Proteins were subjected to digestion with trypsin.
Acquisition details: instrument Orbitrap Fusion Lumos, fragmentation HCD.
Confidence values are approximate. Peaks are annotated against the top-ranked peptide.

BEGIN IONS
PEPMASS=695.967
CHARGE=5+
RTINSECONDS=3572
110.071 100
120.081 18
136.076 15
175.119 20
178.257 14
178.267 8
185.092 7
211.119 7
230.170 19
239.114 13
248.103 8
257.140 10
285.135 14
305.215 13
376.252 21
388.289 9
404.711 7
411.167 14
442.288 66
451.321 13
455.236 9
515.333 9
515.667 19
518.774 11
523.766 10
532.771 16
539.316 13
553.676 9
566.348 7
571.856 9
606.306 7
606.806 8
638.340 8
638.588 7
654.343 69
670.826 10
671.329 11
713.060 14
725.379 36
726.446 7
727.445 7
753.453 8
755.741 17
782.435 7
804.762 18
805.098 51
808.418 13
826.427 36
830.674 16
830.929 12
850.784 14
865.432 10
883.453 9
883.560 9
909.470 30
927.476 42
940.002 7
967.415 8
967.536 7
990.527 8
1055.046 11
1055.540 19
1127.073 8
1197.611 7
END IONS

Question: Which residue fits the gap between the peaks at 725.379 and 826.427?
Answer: Difference 101.048, in line with threonine (T) (residue mass 101.048).

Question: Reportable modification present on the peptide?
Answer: Yes. Modification(s): a TMTpro tag on the N-terminus, carbamidomethylation on C12, a TMTpro tag on K16 and a TMTpro tag on K20.

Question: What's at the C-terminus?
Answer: R = arginine.

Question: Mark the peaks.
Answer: {"y1": 175.119, "y4(2+)": 442.288, "y7(3+)": 515.333, "y8(3+)": 553.676, "y10(2+)": 967.536, "y13(3+)": 755.741, "y14(3+)": 804.762, "b1": 376.252, "b2": 539.316, "b3": 654.343, "b4": 725.379, "b5": 826.427, "b6": 927.476, "b7(2+)": 532.771, "b8(2+)": 606.306, "b9(2+)": 670.826, "y3-17": 753.453, "b5-18": 808.418, "b6-18": 909.470, "b7-18(2+)": 523.766, "int(TH-28)": 211.119, "int(TH)": 239.114, "int(HF-28)": 257.140, "int(HF)": 285.135, "imm. H": 110.071, "imm. F": 120.081, "imm. Y": 136.076, "tag ion": 305.215, "b8(2+) M+1": 606.806, "b9(2+) M+1": 671.329}

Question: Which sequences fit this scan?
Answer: [TMTpro]-AYDATTHFETTC[Carbamidomethyl]DDIK[TMTpro]DIYK[TMTpro]R - 0.99

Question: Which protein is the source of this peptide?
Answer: Rab GDP dissociation inhibitor beta (Gdi2, Q61598), residues 403 to 423.

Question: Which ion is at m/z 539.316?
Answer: The m/z 539.316 peak is b2, meaning the first 2 residues (AY), charge 1+.